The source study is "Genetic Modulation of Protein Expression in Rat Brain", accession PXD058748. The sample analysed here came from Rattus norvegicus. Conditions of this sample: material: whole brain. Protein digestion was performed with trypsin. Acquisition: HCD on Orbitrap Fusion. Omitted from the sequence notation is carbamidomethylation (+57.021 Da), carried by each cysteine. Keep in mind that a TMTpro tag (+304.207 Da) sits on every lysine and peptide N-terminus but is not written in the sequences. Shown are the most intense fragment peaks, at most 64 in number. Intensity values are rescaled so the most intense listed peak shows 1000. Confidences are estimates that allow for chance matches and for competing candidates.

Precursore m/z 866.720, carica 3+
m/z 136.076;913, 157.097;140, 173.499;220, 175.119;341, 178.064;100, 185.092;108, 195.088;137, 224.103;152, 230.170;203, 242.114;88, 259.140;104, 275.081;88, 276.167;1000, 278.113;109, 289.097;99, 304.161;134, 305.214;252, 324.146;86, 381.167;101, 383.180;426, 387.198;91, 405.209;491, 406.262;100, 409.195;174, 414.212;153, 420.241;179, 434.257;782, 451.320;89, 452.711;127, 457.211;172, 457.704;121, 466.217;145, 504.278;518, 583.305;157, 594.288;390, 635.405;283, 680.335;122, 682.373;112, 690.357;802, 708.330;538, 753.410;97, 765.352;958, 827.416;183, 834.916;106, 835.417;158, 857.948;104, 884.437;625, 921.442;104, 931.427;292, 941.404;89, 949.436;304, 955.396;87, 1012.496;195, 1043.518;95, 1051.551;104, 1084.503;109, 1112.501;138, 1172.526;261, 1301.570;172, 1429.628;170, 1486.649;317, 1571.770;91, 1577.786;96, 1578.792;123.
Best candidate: ECNGPSYGGAECQGHWVETR
ID confidence: 99%
Not ruled out: n/a
Matched intensity: 75%; Bonds covered: 17 of 19; Protein: Adhesion G protein-coupled receptor B1 (Adgrb1, C0HL12); Residues whose order the peaks leave open: P5-S6, G9-A10
What each peak is: 136.08 -> Imm-Y | 157.10 -> internal PS-CO | 175.12 -> y1 | 185.09 -> internal PS | 195.09 -> internal GH | 224.10 -> internal GPS-H2O | 242.11 -> internal GPS | 259.14 -> y2-NH3 | 275.08 -> internal CN | 276.17 -> y2 | 278.11 -> internal YGG | 289.10 -> internal CQ | 305.21 -> tag ion | 324.15 -> internal HW | 381.17 -> internal GHW | 387.20 -> y3-H2O | 405.21 -> y3 | 406.26 -> a1 | 414.21 -> y6^2 | 434.26 -> b1 | 504.28 -> y4 | 594.29 -> b2 | 680.34 -> a3 | 690.36 -> y5 | 708.33 -> b3 | 765.35 -> b4 | 827.42 -> y6 | 884.44 -> y7 | 921.44 -> a6 | 931.43 -> b6-H2O | 949.44 -> b6 | 1012.50 -> y8 | 1084.50 -> a7 | 1112.50 -> b7 | 1172.53 -> y9 | 1301.57 -> y10 | 1429.63 -> y12 | 1486.65 -> y13
Further peaks fit a co-eluting peptide: DYVAGGACPSK, charge 2, m/z 866.96; its peaks: 451.32 -> y1 | 583.31 -> b2 | 635.41 -> y3 | 682.37 -> b3 | 753.41 -> b4 | 1051.55 -> y8